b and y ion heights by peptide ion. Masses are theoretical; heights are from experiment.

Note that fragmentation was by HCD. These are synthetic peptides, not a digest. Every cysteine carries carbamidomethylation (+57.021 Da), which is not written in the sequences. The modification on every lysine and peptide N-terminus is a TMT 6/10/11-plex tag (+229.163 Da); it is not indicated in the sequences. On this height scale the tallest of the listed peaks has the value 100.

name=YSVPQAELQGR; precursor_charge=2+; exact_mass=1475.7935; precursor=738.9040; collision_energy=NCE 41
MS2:
175.119 | 29 <y1>
232.140 | 12 <y2>
360.199 | 9 <y3>
393.234 | 51 <b1>
473.283 | 33 <y4>
480.266 | 100 <b2>
579.334 | 84 <b3>
602.326 | 6 <y5>
673.363 | 11 <y6>
676.387 | 2 <b4>
801.421 | 5 <y7>
804.445 | 15 <b5>
875.482 | 9 <b6>
898.474 | 61 <y8>
997.543 | 8 <y9>
1004.525 | 13 <b7>
1084.575 | 20 <y10>
1117.609 | 1 <b8>

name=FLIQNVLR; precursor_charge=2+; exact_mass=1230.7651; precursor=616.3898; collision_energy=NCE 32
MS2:
175.119 | 100 <y1>
288.203 | 10 <y2>
377.239 | 49 <b1>
387.271 | 6 <y3>
490.323 | 46 <b2>
501.314 | 8 <y4>
603.407 | 49 <b3>
629.373 | 27 <y5>
731.465 | 38 <b4>
742.457 | 38 <y6>
845.508 | 79 <b5>
855.541 | 69 <y7>
944.577 | 65 <b6>
1057.661 | 54 <b7>

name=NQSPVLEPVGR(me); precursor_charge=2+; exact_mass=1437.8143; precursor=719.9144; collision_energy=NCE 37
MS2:
189.135 | 65 <y1>
246.156 | 9 <y2>
344.213 | 52 <b1>
442.277 | 100 <y4>
472.272 | 52 <b2>
559.304 | 69 <b3>
571.320 | 15 <y5>
684.404 | 9 <y6>
755.425 | 53 <b5>
868.509 | 37 <b6>
880.525 | 56 <y8>
967.557 | 36 <y9>
997.552 | 85 <b7>
1095.616 | 21 <y10>
1193.673 | 6 <b9>
1250.694 | 9 <b10>

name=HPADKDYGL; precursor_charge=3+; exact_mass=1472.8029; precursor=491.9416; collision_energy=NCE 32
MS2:
132.102 | 11 <y1>
184.118 | 6 <b1(2+)>
189.123 | 15 <y2>
232.645 | 4 <b2(2+)>
268.163 | 14 <b3(2+)>
325.677 | 14 <b4(2+)>
352.187 | 6 <y3>
367.229 | 100 <b1>
504.306 | 13 <b5(2+)>
535.319 | 1 <b3>
554.298 | 27 <y8(2+)>
561.819 | 82 <b6(2+)>
643.351 | 18 <b7(2+)>
650.346 | 7 <b4>
671.861 | 34 <b8(2+)>
824.472 | 7 <y5>
939.498 | 14 <y6>
1010.536 | 3 <y7>
1107.588 | 3 <y8>

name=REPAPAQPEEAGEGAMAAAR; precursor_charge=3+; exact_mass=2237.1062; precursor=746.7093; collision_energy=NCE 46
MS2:
175.119 | 100 <y1>
193.639 | 8 <b1(2+)>
246.156 | 21 <y2>
258.161 | 19 <b2(2+)>
306.687 | 22 <b3(2+)>
317.193 | 17 <y3>
342.206 | 44 <b4(2+)>
386.271 | 45 <b1>
388.230 | 25 <y4>
390.732 | 94 <b5(2+)>
426.250 | 41 <b6(2+)>
490.280 | 69 <b7(2+)>
515.314 | 39 <b2>
519.271 | 14 <y5>
590.308 | 16 <y6>
603.327 | 21 <b9(2+)>
612.367 | 10 <b3>
647.329 | 83 <y7>
667.849 | 19 <b10(2+)>
683.404 | 50 <b4>
776.372 | 18 <y8>
780.457 | 16 <b5>
796.399 | 15 <b13(2+)>
833.393 | 63 <y9>
851.494 | 50 <b6>
904.431 | 67 <y10>
979.552 | 30 <b7>
1033.473 | 31 <y11>
1162.516 | 16 <y12>
1259.568 | 41 <y13>